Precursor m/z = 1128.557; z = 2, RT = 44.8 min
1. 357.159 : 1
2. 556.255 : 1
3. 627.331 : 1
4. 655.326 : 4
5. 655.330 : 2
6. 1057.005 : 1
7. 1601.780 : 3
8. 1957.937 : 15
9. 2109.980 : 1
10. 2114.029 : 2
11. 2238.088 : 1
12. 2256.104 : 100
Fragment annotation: 1601.780 (y15), 1957.937 (y18), 2114.029 (y20), 556.255 (b6), 655.326 (b7), 2109.980 (b21), 627.331 (a7), 2256.104 (p)
Peptide call: AAGVPC(+57.02)VPGSDGLIESYEHAVK
Probability correct: 60%
Not ruled out: none of these (prob. 40%)

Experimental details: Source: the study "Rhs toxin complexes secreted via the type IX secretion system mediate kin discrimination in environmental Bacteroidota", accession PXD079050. Organism of origin: Chryseobacterium nematophagum. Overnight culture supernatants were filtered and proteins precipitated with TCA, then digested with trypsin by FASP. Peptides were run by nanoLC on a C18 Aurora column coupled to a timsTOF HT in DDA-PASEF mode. Sample conditions: material: culture supernatant (secreted proteins); time: overnight culture; extract: TCA precipitation. Enzymatic digestion was performed using trypsin. Recorded on timsTOF HT.